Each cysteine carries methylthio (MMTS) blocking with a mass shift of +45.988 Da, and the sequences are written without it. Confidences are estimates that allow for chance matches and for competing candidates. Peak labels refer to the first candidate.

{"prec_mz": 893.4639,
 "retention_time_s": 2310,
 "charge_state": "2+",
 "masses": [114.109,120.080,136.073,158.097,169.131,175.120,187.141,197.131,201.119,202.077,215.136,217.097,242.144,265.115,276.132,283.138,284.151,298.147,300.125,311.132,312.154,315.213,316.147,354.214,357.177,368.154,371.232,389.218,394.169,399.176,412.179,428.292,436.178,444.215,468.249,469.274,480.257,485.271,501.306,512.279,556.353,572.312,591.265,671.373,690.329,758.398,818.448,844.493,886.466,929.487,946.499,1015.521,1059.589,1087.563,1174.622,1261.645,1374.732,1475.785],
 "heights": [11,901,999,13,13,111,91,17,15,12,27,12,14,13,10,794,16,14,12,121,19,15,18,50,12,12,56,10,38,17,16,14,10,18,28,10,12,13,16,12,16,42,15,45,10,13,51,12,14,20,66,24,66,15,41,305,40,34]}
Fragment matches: 120.080 imm F; 136.073 imm Y; 158.097 y1-17; 169.131 int(PV-28); 175.120 y1; 187.141 int(TL-28); 197.131 int(PV); 201.119 int(LS); 202.077 int(SN); 215.136 int(TL); 242.144 int(LQ); 265.115 int(YT); 276.132 int(QF); 283.138 a2; 311.132 b2; 316.147 int(LSD); 354.214 y3-17; 357.177 int(DLQ); 371.232 y3; 389.218 int(LQF); 394.169 b3-18; 412.179 b3; 468.249 y4-17; 485.271 y4; 572.312 y5; 671.373 y6; 818.448 y7; 929.487 y8-17; 946.499 y8; 1059.589 y9; 1174.622 y10; 1261.645 y11; 1374.732 y12; 1475.785 y13
Likeliest peptide: FYTLSDLQFVSNPVR - firm
Modifications: none | Chemical formula: C83H124N20O24 | Calculated mass: 1784.9097 Da | Precursor error: +2.0 ppm | Backbone bonds with an ion: 12 of 14 | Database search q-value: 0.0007 | From protein: FAS1 domain-containing protein (COLO4_04972, A0A1R3KSE9) | Residues: 112-126 | Order not fixed by the main ion series: F1-Y2, P13-V14

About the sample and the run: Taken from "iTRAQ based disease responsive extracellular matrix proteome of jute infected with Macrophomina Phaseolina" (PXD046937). The origin of the sample is Corchorus olitorius. The study asks how the extracellular matrix (cell wall) proteome of jute seedlings changes over time after infection with the stem rot fungus Macrophomina phaseolina. An uninfected control and samples taken at 24, 48 and 96 hours post infection were labelled with iTRAQ 4-plex, pooled, split by SCX into eight fractions and analysed by LC-MS/MS, with four biological replicates described. Protease used: trypsin. Spectra from TripleTOF 6600.